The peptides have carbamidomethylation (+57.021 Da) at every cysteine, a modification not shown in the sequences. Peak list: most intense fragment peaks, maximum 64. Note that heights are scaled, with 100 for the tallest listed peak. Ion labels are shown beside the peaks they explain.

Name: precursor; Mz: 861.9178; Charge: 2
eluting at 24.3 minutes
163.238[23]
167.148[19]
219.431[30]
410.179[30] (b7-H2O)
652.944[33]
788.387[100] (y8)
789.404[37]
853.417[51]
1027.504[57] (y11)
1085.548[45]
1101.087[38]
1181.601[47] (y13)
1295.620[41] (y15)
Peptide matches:
1. AGGGGGAGGPGPAAPSSPSSAR	weak, 60%

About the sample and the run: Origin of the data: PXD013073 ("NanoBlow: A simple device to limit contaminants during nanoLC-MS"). Origin (species): Mus musculus. The study tests a simple gas-curtain device (NanoBlow) that keeps contaminant ions out of the mass spectrometer inlet during nanoLC-MS. A mouse brain tryptic digest was injected repeatedly at two peptide loads to follow contaminant build-up and peptide identifications over many injections. The sample: material: brain tryptic digest; dose: 100 ng peptide injected. The peptides result from digestion with trypsin. Acquired on Q Exactive with HCD.